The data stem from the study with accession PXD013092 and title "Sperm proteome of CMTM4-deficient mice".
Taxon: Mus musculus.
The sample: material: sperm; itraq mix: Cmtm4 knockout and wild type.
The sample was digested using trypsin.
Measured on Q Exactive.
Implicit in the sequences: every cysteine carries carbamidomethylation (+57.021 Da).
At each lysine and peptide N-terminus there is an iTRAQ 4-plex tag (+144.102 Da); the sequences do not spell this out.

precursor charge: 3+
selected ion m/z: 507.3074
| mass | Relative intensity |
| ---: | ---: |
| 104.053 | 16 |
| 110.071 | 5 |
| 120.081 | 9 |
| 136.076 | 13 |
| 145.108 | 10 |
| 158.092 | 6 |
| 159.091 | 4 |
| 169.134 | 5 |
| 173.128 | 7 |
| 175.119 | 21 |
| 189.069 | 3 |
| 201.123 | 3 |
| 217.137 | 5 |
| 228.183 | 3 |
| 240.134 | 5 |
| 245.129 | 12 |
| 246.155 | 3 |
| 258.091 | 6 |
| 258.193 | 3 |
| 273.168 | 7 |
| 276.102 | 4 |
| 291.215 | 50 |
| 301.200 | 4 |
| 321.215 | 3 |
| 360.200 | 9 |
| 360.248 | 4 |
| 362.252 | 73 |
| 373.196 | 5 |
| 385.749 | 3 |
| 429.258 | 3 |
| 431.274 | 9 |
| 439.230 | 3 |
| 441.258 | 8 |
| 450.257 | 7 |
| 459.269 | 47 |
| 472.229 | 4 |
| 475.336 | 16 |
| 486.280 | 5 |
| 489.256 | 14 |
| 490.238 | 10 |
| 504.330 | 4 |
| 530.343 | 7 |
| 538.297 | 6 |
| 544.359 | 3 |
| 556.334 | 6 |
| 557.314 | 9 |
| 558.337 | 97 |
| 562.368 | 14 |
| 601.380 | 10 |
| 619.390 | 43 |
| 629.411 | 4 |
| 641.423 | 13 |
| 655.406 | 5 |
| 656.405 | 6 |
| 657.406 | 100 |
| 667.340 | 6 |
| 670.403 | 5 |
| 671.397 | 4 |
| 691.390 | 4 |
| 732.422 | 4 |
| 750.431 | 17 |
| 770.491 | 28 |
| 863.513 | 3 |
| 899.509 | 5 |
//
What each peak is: 104.05 -> immonium M, 145.11 -> cleaved tag, 173.13 -> internal-SL-CO, 189.07 -> internal-MG, 201.12 -> internal-SL, 258.09 -> internal-MGS-H2O, 273.17 -> b1, 276.10 -> internal-MGS, 291.22 -> y1, 360.20 -> b2, 362.25 -> y2, 431.27 -> a3, 441.26 -> b3-H2O, 459.27 -> b3, 475.34 -> y3, 530.34 -> a4, 544.36 -> y4-H2O, 558.34 -> b4, 562.37 -> y4, 601.38 -> y5-H2O, 619.39 -> y5, 629.41 -> a5, 657.41 -> b5, 732.42 -> y6-H2O, 750.43 -> y6, 770.49 -> b6, 863.51 -> y7
Peptide matches:
1. QSVVVLMGSLAK 99%
Formula: C62[13C]6H122N16[15N]2O18S
Calculated mass: 1518.9047 Da
Precursor error: -2.9 ppm
Bonds covered: 11 of 11
Source protein: Stalled ribosome sensor GCN1 (Gcn1, E9PVA8)
Protein positions: 1317-1328
Measured neutral mass: 1518.900 Da